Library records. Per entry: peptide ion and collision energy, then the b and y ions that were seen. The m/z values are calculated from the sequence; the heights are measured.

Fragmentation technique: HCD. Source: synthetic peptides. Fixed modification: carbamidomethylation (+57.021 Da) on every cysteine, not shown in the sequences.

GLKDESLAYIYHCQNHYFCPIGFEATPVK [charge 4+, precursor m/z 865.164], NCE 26
1365.687 27 (y(12)); 1241.078 13 (y(20)++); 1218.619 33 (y(11)); 1200.530 20 (b(19)++); 1184.536 27 (y(19)++); 1120.515 20 (b(18)++); 1103.004 20 (y(18)++); 1090.578 7 (b(10))
1058.588 100 (y(10)); 1053.816 40 (y(26)+++); 1046.981 13 (b(17)++); 1034.474 20 (y(17)++); 1015.474 13 (y(25)+++); 1005.458 7 (b(25)+++); 981.779 7 (b(24)+++); 977.494 20 (b(9))
972.460 13 (y(24)+++); 965.449 33 (b(16)++); 961.535 7 (y(9)); 896.920 13 (b(15)++); 890.430 13 (y(15)++); 889.742 7 (b(22)+++); 870.735 13 (b(21)+++); 848.451 80 (y(8))
833.040 7 (b(20)+++); 814.430 13 (b(8)); 800.689 80 (b(19)+++); 790.026 7 (y(19)+++); 747.346 47 (b(18)+++); 735.672 13 (y(18)+++); 698.323 40 (b(17)+++); 695.854 7 (b(12)++)
643.969 40 (b(16)+++); 609.813 13 (y(11)++); 543.277 13 (b(5)); 529.798 40 (y(10)++); 515.319 13 (y(5)); 444.282 7 (y(4)); 414.235 13 (b(4)); 343.234 33 (y(3))
171.113 7 (b(2)); 147.113 13 (y(1))

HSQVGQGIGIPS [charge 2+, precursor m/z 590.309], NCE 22
977.516 100 (b(10)); 864.432 18 (b(9)); 807.411 6 (b(8)); 694.327 1 (b(7)); 637.305 2 (b(6)); 537.788 3 (b(11)++); 489.262 6 (b(10)++); 452.225 1 (b(4))
432.720 11 (b(9)++); 404.209 2 (b(8)++); 203.103 98 (y(2))

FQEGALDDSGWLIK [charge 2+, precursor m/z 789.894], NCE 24
1432.674 3 (b(13)); 1319.590 4 (b(12)); 1303.653 94 (y(12)); 1206.506 4 (b(11)); 1174.610 59 (y(11)); 1117.589 15 (y(10)); 1046.552 50 (y(9)); 933.468 53 (y(8))
876.373 3 (b(8)); 818.441 17 (y(7)); 761.346 4 (b(7)); 716.359 9 (y(13)++); 703.414 14 (y(6)); 652.330 6 (y(12)++); 646.320 9 (b(6)); 616.382 5 (y(5))
559.360 3 (y(4)); 533.235 15 (b(5)); 462.198 6 (b(4)); 405.177 33 (b(3)); 373.281 11 (y(3)); 276.134 100 (b(2)); 260.197 11 (y(2)); 147.113 12 (y(1))

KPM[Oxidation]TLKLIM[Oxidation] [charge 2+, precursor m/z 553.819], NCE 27
978.536 25 (y(8)); 941.585 31 (b(8)); 881.483 12 (y(7)); 828.501 25 (b(7)); 734.448 12 (y(6)); 715.417 12 (b(6)); 587.322 12 (b(5)); 489.772 94 (y(8)++)
471.296 38 (b(8)++); 414.754 12 (b(7)++); 392.221 12 (y(3)); 279.137 38 (y(2)); 226.155 12 (b(2)); 166.053 100 (y(1))